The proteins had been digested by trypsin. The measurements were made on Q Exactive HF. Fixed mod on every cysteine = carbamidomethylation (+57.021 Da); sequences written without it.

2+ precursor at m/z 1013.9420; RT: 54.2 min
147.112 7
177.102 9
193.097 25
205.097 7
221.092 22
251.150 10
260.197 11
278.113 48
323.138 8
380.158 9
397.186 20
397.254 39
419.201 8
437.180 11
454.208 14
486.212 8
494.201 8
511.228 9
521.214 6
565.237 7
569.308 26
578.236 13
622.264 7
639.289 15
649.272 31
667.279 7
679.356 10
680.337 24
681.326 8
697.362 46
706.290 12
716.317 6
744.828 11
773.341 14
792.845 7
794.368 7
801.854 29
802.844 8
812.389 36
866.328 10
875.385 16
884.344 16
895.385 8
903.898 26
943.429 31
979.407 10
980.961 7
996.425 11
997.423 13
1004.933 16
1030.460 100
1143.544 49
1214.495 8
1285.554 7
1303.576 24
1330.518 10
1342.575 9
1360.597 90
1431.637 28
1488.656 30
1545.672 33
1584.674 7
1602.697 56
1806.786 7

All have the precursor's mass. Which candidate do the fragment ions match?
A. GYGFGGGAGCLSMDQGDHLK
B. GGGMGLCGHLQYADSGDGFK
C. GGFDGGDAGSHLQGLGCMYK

A
The matched b and y ions number 27 for A, 1 for B and 1 for C.

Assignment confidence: confident
Labelled peaks: y1 147.112 | internal GF-CO 177.102 | a2 193.097 | internal GF 205.097 | b2 221.092 | internal HL 251.150 | y2 260.197 | b3 278.113 | y3 397.254 | b6-H2O 521.214 | y5 569.308 | b7-H2O 578.236 | a8 639.289 | b8-H2O 649.272 | b8 667.279 | y6-H2O 679.356 | y6-NH3 680.337 | y6 697.362 | b9-H2O 706.290 | y13 2+ 716.317 | y14 2+ 744.828 | y15 2+ 773.341 | y16-H2O 2+ 792.845 | y16 2+ 801.854 | y7 812.389 | b10-H2O 866.328 | y17 2+ 875.385 | y18-NH3 2+ 895.385 | y18 2+ 903.898 | y8 943.429 | b11-H2O 979.407 | b11 997.423 | parent-H2O 2+ 1004.933 | y9 1030.460 | y10 1143.544 | y11-H2O 1285.554 | y11 1303.576 | b14 1330.518 | y12-H2O 1342.575 | y12 1360.597 | y13 1431.637 | y14 1488.656 | y15 1545.672 | y16-H2O 1584.674 | y16 1602.697 | y18 1806.786